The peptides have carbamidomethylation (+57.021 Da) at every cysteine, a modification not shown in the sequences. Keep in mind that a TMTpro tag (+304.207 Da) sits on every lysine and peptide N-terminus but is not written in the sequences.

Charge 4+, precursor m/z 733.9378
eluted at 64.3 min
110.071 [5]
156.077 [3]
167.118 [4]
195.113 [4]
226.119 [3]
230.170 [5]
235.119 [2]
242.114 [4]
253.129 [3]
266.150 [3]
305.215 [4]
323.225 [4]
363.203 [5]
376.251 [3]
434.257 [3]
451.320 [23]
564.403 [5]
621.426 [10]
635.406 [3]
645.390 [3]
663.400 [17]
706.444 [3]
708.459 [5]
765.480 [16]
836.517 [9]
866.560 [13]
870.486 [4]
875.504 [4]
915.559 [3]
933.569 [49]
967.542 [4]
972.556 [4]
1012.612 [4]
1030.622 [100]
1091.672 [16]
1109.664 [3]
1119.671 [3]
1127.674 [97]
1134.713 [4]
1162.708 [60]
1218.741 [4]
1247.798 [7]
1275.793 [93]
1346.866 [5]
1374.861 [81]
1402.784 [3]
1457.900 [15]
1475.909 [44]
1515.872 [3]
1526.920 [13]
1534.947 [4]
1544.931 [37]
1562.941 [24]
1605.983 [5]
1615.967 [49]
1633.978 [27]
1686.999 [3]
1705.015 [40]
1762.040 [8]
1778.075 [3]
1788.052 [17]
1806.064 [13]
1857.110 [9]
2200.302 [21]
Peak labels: 451.320 y1 +K, 564.403 y2 +I, 621.426 y3 +G, 708.459 y4 +S, 765.480 y5 +G, 836.517 y6 +A, 933.569 y7 +P, 1030.622 y8 +P, 1127.674 y9 +P, 434.257 b1 +E, 866.560 b2 +K, 1091.672 b4 +PQ, 1162.708 b5 +A, 1275.793 b6 +L, 1374.861 b7 +V, 1475.909 b8 +T, 1562.941 b9 +S, 1633.978 b10 +A, 1705.015 b11 +A, 1806.064 b12 +T, 915.559 y7-H2O, 1012.612 y8-H2O, 1109.664 y9-H2O, 1457.900 b8-H2O, 1544.931 b9-H2O, 1615.967 b10-H2O, 1686.999 b11-H2O, 1788.052 b12-H2O, 1134.713 a5, 1247.798 a6, 1346.866 a7, 1534.947 a9, 1605.983 a10, 1778.075 a12, 167.118 internal PP-CO, 195.113 internal PP, 226.119 internal PQ, 266.150 internal PPA, 363.203 internal PPPA, 305.215 tag ion
Matches:
1. EKPQALVTSAATPPPAGSGIK: high, 99%
PTMs: only the fixed ones | Chemical formula: C113[13C]21H225N27[15N]6O38 | Matched intensity: 87% | Backbone bonds with an ion: 19 of 20 | Source protein: Craniofacial development protein 1 (Cfdp1, Q75UQ2) | Species: Rattus norvegicus | Precursor neutral mass: 2931.722 Da

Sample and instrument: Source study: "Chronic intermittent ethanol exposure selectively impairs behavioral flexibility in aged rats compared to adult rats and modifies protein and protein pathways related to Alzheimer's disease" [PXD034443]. Sample source (organism): Rattus norvegicus. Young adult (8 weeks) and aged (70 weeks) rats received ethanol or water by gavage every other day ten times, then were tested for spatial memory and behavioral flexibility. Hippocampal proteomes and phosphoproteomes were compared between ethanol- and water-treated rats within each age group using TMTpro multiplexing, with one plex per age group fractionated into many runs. Sample details: material: hippocampus; time: young adult (8 weeks old at start); tmt mix: ethanol gavage and water gavage rats; fraction: 11. The proteins had been digested by trypsin. Run on Q Exactive HF.